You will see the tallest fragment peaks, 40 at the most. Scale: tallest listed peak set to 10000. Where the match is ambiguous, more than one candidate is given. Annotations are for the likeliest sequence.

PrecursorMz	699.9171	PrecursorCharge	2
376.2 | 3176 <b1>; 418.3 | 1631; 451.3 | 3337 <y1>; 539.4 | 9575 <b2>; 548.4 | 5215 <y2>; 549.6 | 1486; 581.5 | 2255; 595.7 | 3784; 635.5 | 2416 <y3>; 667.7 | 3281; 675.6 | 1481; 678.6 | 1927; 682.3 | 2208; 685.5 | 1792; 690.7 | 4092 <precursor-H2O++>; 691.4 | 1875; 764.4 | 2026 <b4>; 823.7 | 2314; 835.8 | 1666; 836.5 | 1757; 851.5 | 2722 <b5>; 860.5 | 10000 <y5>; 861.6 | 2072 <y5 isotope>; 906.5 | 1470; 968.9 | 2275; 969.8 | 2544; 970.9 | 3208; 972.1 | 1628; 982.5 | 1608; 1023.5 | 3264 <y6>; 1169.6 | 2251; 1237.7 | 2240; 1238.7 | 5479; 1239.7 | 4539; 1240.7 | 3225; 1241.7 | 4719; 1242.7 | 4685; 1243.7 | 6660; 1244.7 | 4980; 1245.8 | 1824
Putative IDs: {"(tmtpro)-AYPQSPK(tmtpro)": "98%"}
Elemental formula: C52[13C]14H105N11[15N]4O17 | Mass error: +2.3 ppm | Taxon: Homo sapiens | Residues the ladder does not order: P3-Q4

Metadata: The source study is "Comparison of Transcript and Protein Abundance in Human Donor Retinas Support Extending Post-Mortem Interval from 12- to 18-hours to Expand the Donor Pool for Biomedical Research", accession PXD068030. Biological source: Homo sapiens. Sample conditions: material: retina (macular punch inferior to fovea); mixed in multiplex: post-mortem interval 12 h and 18 h, 7 donors; fraction: high pH fraction 25% acetonitrile. Digestion: trypsin. Note that the data were acquired on Orbitrap Eclipse with CID fragmentation. Fragment m/z values are accurate only to about 0.5.